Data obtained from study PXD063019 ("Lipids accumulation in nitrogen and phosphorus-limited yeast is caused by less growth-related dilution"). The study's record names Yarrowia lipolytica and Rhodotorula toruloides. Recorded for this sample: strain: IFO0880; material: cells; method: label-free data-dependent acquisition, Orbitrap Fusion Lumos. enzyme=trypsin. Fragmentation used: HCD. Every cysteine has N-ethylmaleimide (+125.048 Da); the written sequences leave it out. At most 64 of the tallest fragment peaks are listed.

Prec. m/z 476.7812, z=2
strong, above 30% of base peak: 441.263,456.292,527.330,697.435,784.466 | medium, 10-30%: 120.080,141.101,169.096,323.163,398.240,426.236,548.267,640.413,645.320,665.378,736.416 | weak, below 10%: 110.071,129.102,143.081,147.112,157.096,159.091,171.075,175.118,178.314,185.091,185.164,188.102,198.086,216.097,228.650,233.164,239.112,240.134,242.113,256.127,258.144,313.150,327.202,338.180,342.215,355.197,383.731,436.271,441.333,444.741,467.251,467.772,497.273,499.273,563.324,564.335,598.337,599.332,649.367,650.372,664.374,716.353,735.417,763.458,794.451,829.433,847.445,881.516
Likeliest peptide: APSGLAPLAR - 99%
PTMs: none; Monoisotopic mass: 951.5502 Da; Error: -2.4 ppm; Share of listed intensity explained: 62%; Bonds covered: 7 of 9; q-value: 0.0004; Observed mass: 951.548 Da; Residues the ladder does not order: P7-A9
Ions assigned:
mz,ion
141.10,a2
157.10,int PS-CO
169.10,b2
175.12,y1
185.09,int PS
240.13,int SGL-H2O
242.11,int PSG
256.13,b3
258.14,int SGL
313.15,b4
342.22,y3-NH3
355.20,int PSGL
383.73,y8-H2O(2+)
398.24,a5
426.24,b5
441.26,y9(2+)
456.29,y4
467.77,precursor-H2O(2+)
497.27,b6
527.33,y5
640.41,y6
697.44,y7
784.47,y8
881.52,y9